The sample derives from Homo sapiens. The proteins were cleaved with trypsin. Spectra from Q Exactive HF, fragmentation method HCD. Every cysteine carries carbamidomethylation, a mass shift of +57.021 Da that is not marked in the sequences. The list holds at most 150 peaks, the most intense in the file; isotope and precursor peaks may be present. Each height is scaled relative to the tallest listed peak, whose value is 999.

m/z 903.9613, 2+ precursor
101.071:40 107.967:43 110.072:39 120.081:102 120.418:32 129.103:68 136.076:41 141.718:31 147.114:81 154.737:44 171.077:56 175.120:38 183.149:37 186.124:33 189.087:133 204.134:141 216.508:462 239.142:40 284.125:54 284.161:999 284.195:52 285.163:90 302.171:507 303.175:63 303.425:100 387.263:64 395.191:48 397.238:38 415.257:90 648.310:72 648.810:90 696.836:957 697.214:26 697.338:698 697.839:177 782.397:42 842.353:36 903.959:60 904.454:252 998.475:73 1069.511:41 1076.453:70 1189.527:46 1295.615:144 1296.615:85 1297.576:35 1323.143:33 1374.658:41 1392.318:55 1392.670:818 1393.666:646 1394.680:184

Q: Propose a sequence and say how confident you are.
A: STLLPPEASEGSSSFLGK [near certain]

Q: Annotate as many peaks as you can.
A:
m/z 147.114: y1
m/z 204.134: y2
m/z 782.397: y8
m/z 998.475: y10
m/z 1069.511: y11
m/z 1295.615: y13
m/z 648.310: y13^2+
m/z 1392.670: y14
m/z 696.836: y14^2+
m/z 189.087: b2
m/z 302.171: b3
m/z 415.257: b4
m/z 129.103: y1-H2O
m/z 186.124: y2-H2O
m/z 1374.658: y14-H2O
m/z 171.077: b2-H2O
m/z 284.161: b3-H2O
m/z 397.238: b4-H2O
m/z 387.263: a4
m/z 903.959: parent^2+
m/z 395.191: internal-PPEA
m/z 120.081: F immonium
m/z 285.163: b3-H2O 13C
m/z 303.175: b3 13C
m/z 648.810: y13^2+ 13C
m/z 697.338: y14^2+ 13C
m/z 697.839: y14^2+ 13C2
m/z 1296.615: y13 13C
m/z 1393.666: y14 13C
m/z 1394.680: y14 13C2

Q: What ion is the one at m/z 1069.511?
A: At m/z 1069.511: y11, corresponding to the last 11 residues (ASEGSSSFLGK), charge 1+.

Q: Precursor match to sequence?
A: theoretical_mz=903.9596; error=+1.8 ppm.

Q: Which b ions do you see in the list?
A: b2, b3 and b4.

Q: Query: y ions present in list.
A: y1, y2, y8, y10, y11, y13 and y14.